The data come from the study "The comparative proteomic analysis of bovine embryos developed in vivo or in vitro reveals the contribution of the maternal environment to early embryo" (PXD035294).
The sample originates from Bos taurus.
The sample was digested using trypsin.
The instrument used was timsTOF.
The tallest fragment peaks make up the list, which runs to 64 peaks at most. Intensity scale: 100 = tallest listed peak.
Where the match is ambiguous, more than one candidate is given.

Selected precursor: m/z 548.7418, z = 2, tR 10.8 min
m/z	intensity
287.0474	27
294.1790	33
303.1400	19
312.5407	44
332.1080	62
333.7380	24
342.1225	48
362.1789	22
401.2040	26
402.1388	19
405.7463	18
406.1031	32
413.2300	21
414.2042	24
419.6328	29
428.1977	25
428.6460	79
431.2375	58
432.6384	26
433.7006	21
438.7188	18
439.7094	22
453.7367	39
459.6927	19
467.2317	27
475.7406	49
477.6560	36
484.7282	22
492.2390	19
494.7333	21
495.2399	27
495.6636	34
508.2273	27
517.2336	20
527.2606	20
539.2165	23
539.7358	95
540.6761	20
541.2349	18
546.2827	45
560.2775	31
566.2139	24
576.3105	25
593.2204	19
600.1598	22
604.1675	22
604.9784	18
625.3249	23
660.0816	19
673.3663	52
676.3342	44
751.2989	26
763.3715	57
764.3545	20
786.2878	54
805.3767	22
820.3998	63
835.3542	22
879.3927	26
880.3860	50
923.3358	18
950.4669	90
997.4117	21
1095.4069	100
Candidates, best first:
* EM(+15.99)M(+15.99)LEHFK (prob. 99%)
Mods: oxidation on M2 and oxidation on M3 | Calculated monoisotopic mass: 1095.4729 Da | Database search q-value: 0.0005 | Protein's organism: Bos taurus | Neutral mass: 1095.469 Da
Interpreted peaks:
m/z 294.1790: y2
m/z 406.1031: b3-H2O
m/z 413.2300: y3-H2O
m/z 414.2042: y3-NH3
m/z 431.2375: y3
m/z 539.7358: precursor-H2O++
m/z 560.2775: y4
m/z 673.3663: y5
m/z 820.3998: y6